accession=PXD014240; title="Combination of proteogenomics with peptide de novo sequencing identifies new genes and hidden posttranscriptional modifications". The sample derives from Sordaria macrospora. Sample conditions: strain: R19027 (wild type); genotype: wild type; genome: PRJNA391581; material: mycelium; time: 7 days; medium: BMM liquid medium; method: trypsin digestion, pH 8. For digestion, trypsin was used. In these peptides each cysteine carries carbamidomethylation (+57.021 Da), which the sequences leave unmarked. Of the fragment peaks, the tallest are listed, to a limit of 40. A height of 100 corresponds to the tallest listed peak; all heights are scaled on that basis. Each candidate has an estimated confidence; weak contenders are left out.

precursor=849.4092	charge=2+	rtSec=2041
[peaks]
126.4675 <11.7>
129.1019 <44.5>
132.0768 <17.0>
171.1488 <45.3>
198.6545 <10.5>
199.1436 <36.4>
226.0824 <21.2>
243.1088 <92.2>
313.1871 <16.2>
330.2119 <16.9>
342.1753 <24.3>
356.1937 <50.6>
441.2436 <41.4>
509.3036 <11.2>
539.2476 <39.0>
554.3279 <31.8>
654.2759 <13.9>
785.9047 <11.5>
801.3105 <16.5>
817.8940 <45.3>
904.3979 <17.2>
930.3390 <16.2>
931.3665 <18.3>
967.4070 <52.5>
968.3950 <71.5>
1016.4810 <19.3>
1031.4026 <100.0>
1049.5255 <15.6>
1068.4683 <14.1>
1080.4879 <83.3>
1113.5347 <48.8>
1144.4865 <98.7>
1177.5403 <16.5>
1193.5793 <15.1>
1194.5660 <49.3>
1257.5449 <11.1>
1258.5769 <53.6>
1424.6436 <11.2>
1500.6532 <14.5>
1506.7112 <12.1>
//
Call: VVNQLLTEM[+15.9949]DGM[+15.9949]TSK
How sure: very high
Modified residues: oxidation on M9 and oxidation on M12
Formula: C69H120N18O27S2
Theoretical neutral mass: 1696.8012 Da
Precursor error: +1.6 ppm
Share of listed intensity explained: 52%
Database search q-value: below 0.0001
Source protein: CDC48 protein (SMACR_00109, A0A8S8ZNS3)
Protein's organism: Sordaria macrospora
Peak annotations:
y1-H2O: 129.1019
a2: 171.1488
b2: 199.1436
b3: 313.1871
int. VNQ: 342.1753
int. NQL: 356.1937
b4: 441.2436
y5: 539.2476
b5: 554.3279
y6: 654.2759
y7: 801.3105
y9-CH4SO: 967.4070
y9: 1031.4026
y10-CH4SO: 1080.4879
y10: 1144.4865